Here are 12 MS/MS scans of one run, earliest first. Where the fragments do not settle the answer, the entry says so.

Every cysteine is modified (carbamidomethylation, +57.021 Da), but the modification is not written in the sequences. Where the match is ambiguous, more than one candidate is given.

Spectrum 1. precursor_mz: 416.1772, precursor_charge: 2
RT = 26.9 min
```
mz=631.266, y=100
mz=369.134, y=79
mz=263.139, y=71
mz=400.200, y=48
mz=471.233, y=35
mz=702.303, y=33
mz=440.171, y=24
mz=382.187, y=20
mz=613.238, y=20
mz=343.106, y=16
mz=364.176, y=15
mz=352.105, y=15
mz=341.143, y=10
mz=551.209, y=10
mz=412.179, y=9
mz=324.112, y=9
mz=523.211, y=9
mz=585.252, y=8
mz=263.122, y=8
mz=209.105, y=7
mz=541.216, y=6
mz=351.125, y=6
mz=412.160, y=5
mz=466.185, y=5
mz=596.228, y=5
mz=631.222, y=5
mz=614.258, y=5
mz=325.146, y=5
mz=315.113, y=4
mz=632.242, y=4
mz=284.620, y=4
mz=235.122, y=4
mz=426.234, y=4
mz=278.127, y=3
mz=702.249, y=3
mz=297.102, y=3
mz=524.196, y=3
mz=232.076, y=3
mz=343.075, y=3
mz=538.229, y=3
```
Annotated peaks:
- y2, 263.139
- y3, 400.200
- y4, 471.233
- y5, 631.266
- y6, 702.303
- y3-H2O, 382.187
- b3-H2O, 343.106
- b5-H2O, 551.209
- internal AH, 209.105
- internal AC, 232.076
- internal CAH, 369.134
- internal ACAH, 440.171
- internal CAHP, 466.185
Sequence: EACAHPF
Probability: 99%
Competing matches: none in contention
Theoretical neutral mass: 830.3381 Da
Explained intensity: 72%
Neutral mass: 830.340 Da

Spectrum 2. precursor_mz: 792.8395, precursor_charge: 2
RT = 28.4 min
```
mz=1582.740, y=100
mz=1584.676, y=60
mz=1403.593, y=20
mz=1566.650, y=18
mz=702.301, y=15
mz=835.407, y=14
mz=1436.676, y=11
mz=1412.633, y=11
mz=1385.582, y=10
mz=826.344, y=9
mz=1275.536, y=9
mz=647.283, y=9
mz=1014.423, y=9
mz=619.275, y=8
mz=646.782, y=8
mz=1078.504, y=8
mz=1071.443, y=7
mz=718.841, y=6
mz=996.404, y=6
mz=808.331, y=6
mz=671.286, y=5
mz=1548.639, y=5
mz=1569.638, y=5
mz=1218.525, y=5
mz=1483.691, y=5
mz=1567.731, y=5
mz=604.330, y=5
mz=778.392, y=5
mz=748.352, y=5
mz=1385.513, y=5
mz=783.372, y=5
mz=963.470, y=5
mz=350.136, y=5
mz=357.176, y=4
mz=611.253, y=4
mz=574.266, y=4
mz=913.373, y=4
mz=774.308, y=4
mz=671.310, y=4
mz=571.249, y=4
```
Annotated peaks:
- y5, 571.249
- b7, 611.253
- b9, 826.344
- b10, 913.373
- b11, 1014.423
- b12, 1071.443
- b14, 1275.536
- b15, 1403.593
- b15++, 702.301
- y3-NH3, 350.136
- b9-H2O, 808.331
- b11-H2O, 996.404
- b15-H2O, 1385.582
- parent, 1584.676
Sequence: GQHGSGSSQSTGFGQY
Probability: 99%
Competing matches: none in contention
Theoretical neutral mass: 1583.6601 Da
Explained intensity: 38%
Taxon: Homo sapiens
Neutral mass: 1583.664 Da

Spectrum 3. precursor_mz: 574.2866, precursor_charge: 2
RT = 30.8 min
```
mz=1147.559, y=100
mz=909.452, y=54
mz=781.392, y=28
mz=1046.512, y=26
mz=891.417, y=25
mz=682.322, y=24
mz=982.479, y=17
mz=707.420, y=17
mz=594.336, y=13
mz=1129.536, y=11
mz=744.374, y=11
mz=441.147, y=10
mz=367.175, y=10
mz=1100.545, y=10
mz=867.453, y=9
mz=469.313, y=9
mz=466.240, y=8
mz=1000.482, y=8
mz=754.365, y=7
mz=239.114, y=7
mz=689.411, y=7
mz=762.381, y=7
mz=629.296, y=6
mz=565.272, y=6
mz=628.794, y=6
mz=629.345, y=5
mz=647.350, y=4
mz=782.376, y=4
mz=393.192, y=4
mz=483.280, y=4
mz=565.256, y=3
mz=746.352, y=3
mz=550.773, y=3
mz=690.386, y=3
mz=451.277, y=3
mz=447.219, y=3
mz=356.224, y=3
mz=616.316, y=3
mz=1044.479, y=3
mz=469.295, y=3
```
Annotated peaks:
- y3, 441.147
- y5, 682.322
- y6, 781.392
- y7, 909.452
- y8, 1046.512
- b2, 239.114
- b3, 367.175
- b4, 466.240
- b5, 594.336
- b6, 707.420
- b7, 867.453
- b8, 982.479
- b6-H2O, 689.411
- parent-H2O++, 565.272
- parent, 1147.559
- internal QVKI, 469.313
Sequence: THQVKICDF
Probability: 50%
Competing matches: THQVKLCDF [50%]
Leucine and isoleucine cannot be told apart here.
Neutral mass: 1146.559 Da

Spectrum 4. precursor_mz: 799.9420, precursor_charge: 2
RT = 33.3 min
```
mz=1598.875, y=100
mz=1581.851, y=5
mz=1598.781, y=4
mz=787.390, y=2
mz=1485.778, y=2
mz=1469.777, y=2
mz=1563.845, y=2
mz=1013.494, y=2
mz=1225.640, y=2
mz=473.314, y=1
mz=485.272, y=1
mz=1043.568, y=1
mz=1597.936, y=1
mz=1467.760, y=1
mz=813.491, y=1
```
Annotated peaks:
- y4, 473.314
- y10, 1043.568
- b4, 485.272
- b8, 787.390
- b10, 1013.494
- b12, 1225.640
- b14, 1467.760
- parent, 1598.875
Sequence: KQEVAGSSPELVNKL
Probability: 90%
Competing matches: none in contention
Theoretical neutral mass: 1597.8675 Da
Explained intensity: 86%
Neutral mass: 1597.869 Da

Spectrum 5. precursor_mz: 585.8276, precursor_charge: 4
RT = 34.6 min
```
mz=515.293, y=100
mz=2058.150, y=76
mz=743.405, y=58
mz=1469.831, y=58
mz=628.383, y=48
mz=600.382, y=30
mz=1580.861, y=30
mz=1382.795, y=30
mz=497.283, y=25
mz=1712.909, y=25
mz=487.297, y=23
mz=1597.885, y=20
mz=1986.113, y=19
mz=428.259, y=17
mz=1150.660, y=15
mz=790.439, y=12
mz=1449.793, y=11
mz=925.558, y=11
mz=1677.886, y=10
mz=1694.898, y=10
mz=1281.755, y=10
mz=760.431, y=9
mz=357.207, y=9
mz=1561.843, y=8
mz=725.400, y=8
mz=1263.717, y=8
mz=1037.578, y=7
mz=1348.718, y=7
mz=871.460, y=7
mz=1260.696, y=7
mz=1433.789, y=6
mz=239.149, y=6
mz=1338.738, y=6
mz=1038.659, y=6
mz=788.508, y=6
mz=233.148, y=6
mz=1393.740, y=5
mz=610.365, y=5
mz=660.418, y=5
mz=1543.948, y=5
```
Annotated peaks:
- y2, 233.148
- y6, 660.418
- y9, 1038.659
- y11, 1281.755
- y12, 1382.795
- y13, 1469.831
- y14, 1597.885
- y15, 1712.909
- b4, 428.259
- b5, 515.293
- b6, 628.383
- b7, 743.405
- b8, 871.460
- y14-NH3, 1580.861
- y14-H2O++, 790.439
- y15-H2O, 1694.898
- b2-NH3, 239.149
- b5-H2O, 497.283
- b6-H2O, 610.365
- b7-H2O, 725.400
- a5, 487.297
- a6, 600.382
Sequence: VRTASLDQSTQDLHKKVISTL
Probability: 99%
Competing matches: none in contention
Theoretical neutral mass: 2339.2809 Da
Explained intensity: 70%
Neutral mass: 2339.281 Da

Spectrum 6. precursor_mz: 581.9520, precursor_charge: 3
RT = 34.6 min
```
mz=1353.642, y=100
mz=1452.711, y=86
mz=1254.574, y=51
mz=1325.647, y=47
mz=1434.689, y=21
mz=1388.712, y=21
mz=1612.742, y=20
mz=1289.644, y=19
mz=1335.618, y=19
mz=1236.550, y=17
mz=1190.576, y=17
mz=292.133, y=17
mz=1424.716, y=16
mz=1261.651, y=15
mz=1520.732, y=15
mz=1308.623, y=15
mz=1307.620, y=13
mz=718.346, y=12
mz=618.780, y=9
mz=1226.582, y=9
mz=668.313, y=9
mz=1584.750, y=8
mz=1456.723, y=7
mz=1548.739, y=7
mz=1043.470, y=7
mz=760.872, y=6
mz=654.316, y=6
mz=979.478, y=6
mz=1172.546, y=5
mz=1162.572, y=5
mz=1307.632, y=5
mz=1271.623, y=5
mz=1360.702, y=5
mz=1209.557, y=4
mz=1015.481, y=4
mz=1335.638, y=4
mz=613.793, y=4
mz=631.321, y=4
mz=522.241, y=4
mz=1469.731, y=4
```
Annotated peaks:
- y2, 292.133
- b8, 1043.470
- b8++, 522.241
- b10, 1254.574
- b11, 1353.642
- b12, 1452.711
- b13, 1612.742
- b8-CH4SO, 979.478
- b10-CH4SO, 1190.576
- b10-H2O++, 618.780
- b11-CH4SO, 1289.644
- b11-H2O, 1335.638
- b11-H2O++, 668.313
- b12-CH4SO, 1388.712
- b12-H2O, 1434.689
- b12-NH3++, 718.346
- b13-CH4SO, 1548.739
- a8, 1015.481
- a10, 1226.582
- a11, 1325.647
- a12, 1424.716
- a13, 1584.750
Sequence: QLM(ox)RVM(ox)DHPNVVCL
Probability: 90%
Competing matches: none in contention
Theoretical neutral mass: 1742.8266 Da
Explained intensity: 76%
Neutral mass: 1742.834 Da

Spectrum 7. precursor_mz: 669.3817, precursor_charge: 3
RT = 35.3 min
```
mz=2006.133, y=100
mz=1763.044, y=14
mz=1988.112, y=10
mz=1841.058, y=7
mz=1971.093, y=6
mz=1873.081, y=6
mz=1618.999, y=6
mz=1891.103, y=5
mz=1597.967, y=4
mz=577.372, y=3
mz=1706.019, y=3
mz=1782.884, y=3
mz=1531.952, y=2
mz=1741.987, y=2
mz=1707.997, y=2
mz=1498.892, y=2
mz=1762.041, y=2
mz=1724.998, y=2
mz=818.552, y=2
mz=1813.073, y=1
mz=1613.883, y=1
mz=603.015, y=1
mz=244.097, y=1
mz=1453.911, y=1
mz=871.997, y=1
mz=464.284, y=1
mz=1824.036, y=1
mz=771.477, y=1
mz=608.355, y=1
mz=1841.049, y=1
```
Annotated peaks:
- y4, 464.284
- y5, 577.372
- y7, 818.552
- y13, 1531.952
- y14, 1618.999
- y15, 1706.019
- y16, 1763.044
- y17, 1891.103
- b2, 244.097
- b15, 1613.883
- b16, 1741.987
- b17, 1841.049
- y17-H2O, 1873.081
- b17-NH3, 1824.036
- parent, 2006.133
Sequence: DQGSSSEKIQKLKIAKVF
Probability: 99%
Competing matches: none in contention
Theoretical neutral mass: 2005.1208 Da
Explained intensity: 77%
Taxon: Bos taurus
Neutral mass: 2005.123 Da

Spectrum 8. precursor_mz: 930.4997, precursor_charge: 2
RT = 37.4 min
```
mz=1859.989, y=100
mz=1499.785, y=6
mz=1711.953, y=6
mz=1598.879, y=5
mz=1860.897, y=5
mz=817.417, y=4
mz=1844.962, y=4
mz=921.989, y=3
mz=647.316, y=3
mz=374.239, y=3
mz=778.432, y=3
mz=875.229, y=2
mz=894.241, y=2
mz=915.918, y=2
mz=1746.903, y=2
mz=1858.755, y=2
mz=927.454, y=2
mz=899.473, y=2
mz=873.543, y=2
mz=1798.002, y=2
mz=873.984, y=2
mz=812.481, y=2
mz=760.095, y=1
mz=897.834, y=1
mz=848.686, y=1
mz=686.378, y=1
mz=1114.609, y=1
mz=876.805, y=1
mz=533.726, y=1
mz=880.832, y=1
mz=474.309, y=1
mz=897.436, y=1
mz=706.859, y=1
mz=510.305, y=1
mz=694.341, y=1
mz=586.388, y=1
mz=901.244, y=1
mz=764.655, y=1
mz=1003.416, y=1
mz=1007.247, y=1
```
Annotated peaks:
- y3, 374.239
- y5, 586.388
- y7, 812.481
- y11, 1114.609
- y15, 1598.879
- b5, 647.316
- b7, 817.417
- b13++, 694.341
- parent-NH3++, 921.989
- parent, 1859.989
Sequence: NFKQEVAGSSPELVNKL
Probability: 90%
Competing matches: none in contention
Theoretical neutral mass: 1858.9789 Da
Explained intensity: 66%
Neutral mass: 1858.985 Da

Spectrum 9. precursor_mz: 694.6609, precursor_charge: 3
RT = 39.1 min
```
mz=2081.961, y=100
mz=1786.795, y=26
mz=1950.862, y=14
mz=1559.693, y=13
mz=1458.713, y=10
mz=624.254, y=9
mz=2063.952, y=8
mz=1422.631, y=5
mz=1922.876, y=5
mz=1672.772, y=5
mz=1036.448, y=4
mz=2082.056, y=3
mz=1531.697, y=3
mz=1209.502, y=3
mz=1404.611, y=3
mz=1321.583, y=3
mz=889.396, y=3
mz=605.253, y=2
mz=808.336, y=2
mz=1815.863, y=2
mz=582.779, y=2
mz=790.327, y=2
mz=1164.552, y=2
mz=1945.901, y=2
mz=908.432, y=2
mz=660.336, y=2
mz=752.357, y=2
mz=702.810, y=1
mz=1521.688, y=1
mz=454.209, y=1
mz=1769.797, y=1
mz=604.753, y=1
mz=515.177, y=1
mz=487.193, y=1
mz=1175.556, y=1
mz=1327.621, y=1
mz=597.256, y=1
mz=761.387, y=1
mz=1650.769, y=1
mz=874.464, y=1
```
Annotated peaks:
- y5, 660.336
- y6, 761.387
- y7, 874.464
- y10, 1175.556
- y13, 1458.713
- y16, 1815.863
- y16++, 908.432
- b4, 487.193
- b5, 624.254
- b7, 808.336
- b8++, 454.209
- b9, 1036.448
- b11++, 604.753
- b12, 1321.583
- b13, 1422.631
- b14, 1559.693
- b15, 1672.772
- b17, 1950.862
- b7-H2O, 790.327
- b8-H2O, 889.396
- b13-H2O, 1404.611
- b13-H2O++, 702.810
- b16-H2O, 1769.797
- a14, 1531.697
- a17, 1922.876
- parent, 2081.961
Sequence: HEYGHPSVEGDITHIDYL
Probability: 99%
Competing matches: none in contention
Theoretical neutral mass: 2080.9490 Da
Explained intensity: 78%
Neutral mass: 2080.961 Da

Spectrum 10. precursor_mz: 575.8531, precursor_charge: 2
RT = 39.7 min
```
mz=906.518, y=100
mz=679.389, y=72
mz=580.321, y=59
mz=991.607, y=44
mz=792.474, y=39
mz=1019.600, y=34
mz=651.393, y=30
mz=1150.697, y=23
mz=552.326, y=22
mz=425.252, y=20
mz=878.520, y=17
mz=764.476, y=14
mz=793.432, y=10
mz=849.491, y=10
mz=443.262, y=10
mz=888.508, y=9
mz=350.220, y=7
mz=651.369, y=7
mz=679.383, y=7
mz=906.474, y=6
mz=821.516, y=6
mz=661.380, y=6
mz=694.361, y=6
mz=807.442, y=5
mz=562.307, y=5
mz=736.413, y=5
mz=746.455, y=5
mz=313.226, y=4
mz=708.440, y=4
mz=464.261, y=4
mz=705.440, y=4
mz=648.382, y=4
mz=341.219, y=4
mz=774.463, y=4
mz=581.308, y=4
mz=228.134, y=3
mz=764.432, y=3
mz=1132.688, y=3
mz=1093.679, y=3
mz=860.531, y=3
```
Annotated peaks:
- y7, 708.440
- y11, 1093.679
- b5, 443.262
- b6, 580.321
- b7, 679.389
- b8, 792.474
- b9, 849.491
- b9++, 425.252
- b10, 906.518
- b11, 1019.600
- y4-H2O, 341.219
- b6-H2O, 562.307
- b7-H2O, 661.380
- b8-H2O, 774.463
- b10-H2O, 888.508
- a6, 552.326
- a7, 651.393
- a8, 764.476
- a10, 878.520
- a11, 991.607
- parent, 1150.697
- internal IGG, 228.134
- internal LHV, 350.220
Sequence: GGSKLHVIGGIL
Probability: 99%
Competing matches: none in contention
Theoretical neutral mass: 1149.6870 Da
Explained intensity: 86%
Neutral mass: 1149.692 Da

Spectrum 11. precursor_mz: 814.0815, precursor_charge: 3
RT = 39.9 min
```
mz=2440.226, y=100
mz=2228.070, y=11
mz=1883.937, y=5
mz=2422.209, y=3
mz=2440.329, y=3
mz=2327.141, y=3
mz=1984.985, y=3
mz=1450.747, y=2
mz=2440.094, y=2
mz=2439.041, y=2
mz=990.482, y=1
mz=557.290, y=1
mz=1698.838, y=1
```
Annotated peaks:
- y8, 990.482
- y16, 1883.937
- y17, 1984.985
- y20, 2228.070
- y21, 2327.141
- b6, 557.290
- b14, 1450.747
- parent, 2440.226
Sequence: LVGGETPSPRYGHVMDIAAQRW
Probability: 60%
Competing matches: none of these [40%]
Neutral mass: 2439.223 Da

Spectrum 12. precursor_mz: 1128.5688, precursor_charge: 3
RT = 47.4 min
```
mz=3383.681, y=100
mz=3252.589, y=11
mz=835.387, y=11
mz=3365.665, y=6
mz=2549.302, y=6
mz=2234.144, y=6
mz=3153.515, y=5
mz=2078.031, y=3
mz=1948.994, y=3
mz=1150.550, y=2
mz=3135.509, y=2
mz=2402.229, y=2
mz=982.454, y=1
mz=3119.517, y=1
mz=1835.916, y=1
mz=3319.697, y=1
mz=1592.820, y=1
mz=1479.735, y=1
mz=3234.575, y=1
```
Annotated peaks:
- y8, 835.387
- y9, 982.454
- y11, 1150.550
- b14, 1479.735
- b15, 1592.820
- b17, 1835.916
- b18, 1948.994
- b19, 2078.031
- b20, 2234.144
- b22, 2402.229
- b23, 2549.302
- b29, 3153.515
- b30, 3252.589
- b29-H2O, 3135.509
- b30-H2O, 3234.575
- parent, 3383.681
Sequence: CVHGGIGRAVTIEEIENIERPAFPDTGSM(ox)VL
Probability: 90%
Competing matches: none in contention
Theoretical neutral mass: 3382.6650 Da
Explained intensity: 95%
Neutral mass: 3382.685 Da

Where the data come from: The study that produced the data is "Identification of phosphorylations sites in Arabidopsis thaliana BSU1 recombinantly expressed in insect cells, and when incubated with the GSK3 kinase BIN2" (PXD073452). Species of origin: Arabidopsis thaliana. The study maps in vitro phosphorylation sites of the Arabidopsis phosphatase BSU1 (Kelch domain, phosphatase domain and full-length protein) expressed in baculovirus-infected insect cells. The proteins were analysed alone (control) or after incubation with the GSK3 kinase BIN2 expressed in E. coli, with ATP and MgCl2. Proteolysis was carried out with chymotrypsin.